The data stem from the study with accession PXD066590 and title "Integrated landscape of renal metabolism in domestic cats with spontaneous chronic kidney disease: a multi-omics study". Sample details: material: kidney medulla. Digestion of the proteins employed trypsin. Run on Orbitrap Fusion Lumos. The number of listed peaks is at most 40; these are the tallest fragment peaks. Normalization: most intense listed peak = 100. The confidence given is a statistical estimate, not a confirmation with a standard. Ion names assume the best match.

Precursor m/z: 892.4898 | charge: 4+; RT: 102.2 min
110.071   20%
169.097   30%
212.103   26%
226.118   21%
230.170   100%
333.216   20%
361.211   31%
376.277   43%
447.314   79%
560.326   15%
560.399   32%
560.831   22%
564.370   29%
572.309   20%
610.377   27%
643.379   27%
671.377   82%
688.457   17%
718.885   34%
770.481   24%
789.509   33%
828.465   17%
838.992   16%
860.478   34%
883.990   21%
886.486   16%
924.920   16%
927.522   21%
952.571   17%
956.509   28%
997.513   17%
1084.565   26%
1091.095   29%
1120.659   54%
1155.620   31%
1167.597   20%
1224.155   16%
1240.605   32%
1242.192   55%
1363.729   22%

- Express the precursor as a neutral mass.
  From (m/z − 1.00728) × 4 we get 3565.930 Da.

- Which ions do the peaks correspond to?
  376.28: y1+ | 447.31: y2+ | 560.40: y3+ | 688.46: y4+ | 789.51: y5+ | 952.57: y6+ | 1120.66: y8+ | 560.83: y8++ | 1242.19: y18++ | 828.47: y18+++ | 361.21: b1+ | 572.31: b3+ | 671.38: b4+ | 956.51: b7+ | 1084.57: b8+ | 927.52: b13++ | 1091.10: b16++ | 1155.62: b17++ | 1224.16: b18++ | 333.22: a1+ | 643.38: a4+ | 169.10: int. PA | 212.10: int. PN | 226.12: int. QP | 770.48: int. PAIMK[+229.1629] | 110.07: imm H | 230.17: cleaved tag

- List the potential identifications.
  [+229.1629]-MPNVPSTQPAIMK[+229.1629]PTEEHPAYTQIAK[+229.1629] (0.99)

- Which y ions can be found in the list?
  y1, y2, y3, y4, y5, y6, y8 and y18.

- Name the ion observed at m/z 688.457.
  m/z 688.457, ion y4+, the last 4 residues (QIAK), charge 1+.